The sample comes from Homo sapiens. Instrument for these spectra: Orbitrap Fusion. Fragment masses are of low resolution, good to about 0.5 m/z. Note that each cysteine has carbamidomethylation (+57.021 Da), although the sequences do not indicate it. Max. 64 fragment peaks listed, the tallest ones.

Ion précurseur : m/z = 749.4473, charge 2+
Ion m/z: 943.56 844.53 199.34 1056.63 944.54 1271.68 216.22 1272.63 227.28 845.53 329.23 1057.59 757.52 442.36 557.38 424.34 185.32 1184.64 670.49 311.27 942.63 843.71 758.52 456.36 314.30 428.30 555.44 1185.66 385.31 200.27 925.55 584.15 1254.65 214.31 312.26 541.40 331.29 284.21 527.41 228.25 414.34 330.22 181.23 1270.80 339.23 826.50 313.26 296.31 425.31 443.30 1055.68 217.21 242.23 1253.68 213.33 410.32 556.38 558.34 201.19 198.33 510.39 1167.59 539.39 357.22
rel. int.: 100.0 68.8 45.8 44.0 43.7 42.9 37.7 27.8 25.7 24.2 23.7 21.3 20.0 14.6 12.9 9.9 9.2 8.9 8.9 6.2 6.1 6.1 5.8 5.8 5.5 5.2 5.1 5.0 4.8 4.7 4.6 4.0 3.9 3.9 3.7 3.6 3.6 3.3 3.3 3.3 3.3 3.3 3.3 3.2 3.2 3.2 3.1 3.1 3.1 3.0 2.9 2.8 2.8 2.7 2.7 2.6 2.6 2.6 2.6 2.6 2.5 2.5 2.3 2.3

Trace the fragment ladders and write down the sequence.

The precursor m/z of 749.4473 at charge 2+ translates to a neutral mass of 1496.880 Da.

Reading from the C-terminal end, the y series starts at water plus a proton (19.018):
y? 185.32: +166.30 = an unresolved gap
y? 385.31: +199.99 = maybe A + E, or L/I + S, or T + V; order not shown
y? 456.36: +71.05 = A
y? 557.38: +101.02 = T
y? 670.49: +113.11 = L/I
y? 757.52: +87.03 = S
y? 844.53: +87.01 = S
y? 943.56: +99.03 = V
y? 1056.63: +113.07 = L/I
y? 1184.64: +128.01 = K/Q
y? 1271.68: +87.04 = S
How far from the last y ion to MH+? 226.21 = maybe E + P, or L/I + L/I; order not shown

Reading the b ions from the N-terminus, with a proton (1.007) as the start:
b2 227.28: +226.27 = maybe E + P, or L/I + L/I; order not shown
b3 314.30: +87.02 = S
b4 442.36: +128.06 = K/Q
b5 555.44: +113.08 = L/I

The steps fix [226.27 Da]S(K/Q)LVSSLTA[199.99 Da][166.30 Da], where a mass stands for residues that they leave open. L = Leu or Ile.

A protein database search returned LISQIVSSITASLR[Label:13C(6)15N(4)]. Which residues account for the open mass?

LI accounts for the 226.27 gap (calc. 226.168).
SL accounts for the 199.99 gap (calc. 200.116).
R[Label:13C(6)15N(4)] accounts for the 166.30 gap (calc. 166.109).
Calculated mass 1496.880 Da; observed 1496.880 Da.

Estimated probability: 99%
Assigned peaks:
mz,ion
943.56,y9
844.53,y8
199.34,a2
1056.63,y10
944.54,y9 isotope
1271.68,y12
1272.63,y12 isotope
227.28,b2
845.53,y8 isotope
1057.59,y10 isotope
757.52,y7
442.36,b4
557.38,y5
424.34,b4-H2O
185.32,y1
1184.64,y11
670.49,y6
758.52,y7 isotope
456.36,y4
314.30,b3
555.44,b5
1185.66,y11 isotope
385.31,y3
925.55,y9-H2O
527.41,a5
414.34,a4
826.50,y8-H2O
296.31,b3-H2O
443.30,b4 isotope
1253.68,y12-H2O
558.34,y5 isotope
539.39,y5-H2O